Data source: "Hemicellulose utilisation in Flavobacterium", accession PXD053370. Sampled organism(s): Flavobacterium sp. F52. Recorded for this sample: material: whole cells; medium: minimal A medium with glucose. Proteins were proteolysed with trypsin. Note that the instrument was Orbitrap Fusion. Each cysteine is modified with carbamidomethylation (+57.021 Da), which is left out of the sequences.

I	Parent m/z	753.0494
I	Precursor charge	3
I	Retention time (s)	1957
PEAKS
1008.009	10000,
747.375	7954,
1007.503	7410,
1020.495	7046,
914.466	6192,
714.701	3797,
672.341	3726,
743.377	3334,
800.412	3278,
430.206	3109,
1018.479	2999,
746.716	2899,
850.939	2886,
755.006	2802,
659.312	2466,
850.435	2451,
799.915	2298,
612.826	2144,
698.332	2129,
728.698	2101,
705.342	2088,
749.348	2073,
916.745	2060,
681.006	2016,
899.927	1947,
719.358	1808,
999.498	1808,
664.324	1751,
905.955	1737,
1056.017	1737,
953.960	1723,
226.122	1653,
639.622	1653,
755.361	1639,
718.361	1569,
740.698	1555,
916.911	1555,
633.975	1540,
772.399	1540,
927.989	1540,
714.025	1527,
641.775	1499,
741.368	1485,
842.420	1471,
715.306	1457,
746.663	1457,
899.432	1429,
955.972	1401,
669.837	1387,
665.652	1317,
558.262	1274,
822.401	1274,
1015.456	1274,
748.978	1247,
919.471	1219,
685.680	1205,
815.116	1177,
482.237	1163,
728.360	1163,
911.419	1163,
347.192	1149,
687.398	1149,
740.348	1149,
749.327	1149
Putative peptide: DKWQTLFDRHQDLNLEAK 0.99
Precursor error: -1.0 ppm
Bonds covered: 15 of 17
Stretches of unproven order: D8-H10
Peaks accounted for:
ion	m/z
y_16(2+) isotope	1008.009
parent-NH3(3+)	747.375
y_16(2+)	1007.503
b_16(2+)	1020.495
y_15(2+)	914.466
y_17(3+)	714.701
y_12(2+)	743.377
y_13(2+) isotope	800.412
b_3	430.206
y_14(2+) isotope	850.939
b_5	659.312
y_14(2+)	850.435
y_13(2+)	799.915
b_14(2+) isotope	899.927
b_11-H2O(2+)	719.358
b_10(2+)	664.324
y_15-NH3(2+)	905.955
b_17(2+)	1056.017
b_2-H2O	226.122
b_6-NH3	755.361
b_6	772.399
b_13(2+)	842.420
b_14(2+)	899.432
b_15(2+)	955.972
y_11(2+)	669.837
b_4	558.262
b_7	919.471
b_11(2+)	728.360
y_3	347.192
y_6	687.398